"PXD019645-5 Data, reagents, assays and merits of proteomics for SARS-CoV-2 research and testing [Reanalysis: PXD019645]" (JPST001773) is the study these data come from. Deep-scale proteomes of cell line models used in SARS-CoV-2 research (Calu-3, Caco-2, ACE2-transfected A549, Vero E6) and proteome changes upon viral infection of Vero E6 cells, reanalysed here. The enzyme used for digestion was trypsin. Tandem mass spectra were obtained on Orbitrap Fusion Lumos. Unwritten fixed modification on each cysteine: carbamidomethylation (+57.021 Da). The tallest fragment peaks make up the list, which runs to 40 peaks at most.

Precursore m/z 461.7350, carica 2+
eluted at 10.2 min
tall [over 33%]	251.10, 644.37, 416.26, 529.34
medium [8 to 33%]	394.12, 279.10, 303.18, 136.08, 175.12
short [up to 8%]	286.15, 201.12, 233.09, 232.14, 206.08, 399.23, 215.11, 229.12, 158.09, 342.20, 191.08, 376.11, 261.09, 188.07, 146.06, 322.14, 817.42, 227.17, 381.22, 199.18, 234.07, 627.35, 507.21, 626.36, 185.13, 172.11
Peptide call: DYDILAGR - very strong, 99%
Chemical formula: C40H63N11O14
Monoisotopic mass: 921.4556 Da
Share of listed intensity explained: 94%
Bonds covered: 6 of 7
Assignments: 175.12: y1 +R, 232.14: y2 +G, 303.18: y3 +A, 416.26: y4 +L, 529.34: y5 +I, 644.37: y6 +D, 279.10: b2 +DY, 394.12: b3 +D, 507.21: b4 +I, 158.09: y1-NH3, 215.11: y2-NH3, 286.15: y3-NH3, 399.23: y4-NH3, 626.36: y6-H2O, 627.35: y6-NH3, 261.09: b2-H2O, 376.11: b3-H2O, 251.10: a2, 185.13: internal-LA, 199.18: internal-IL-CO, 201.12: internal-DI-CO, 227.17: internal-IL, 229.12: internal-DI, 342.20: internal-DIL, 136.08: imm. Y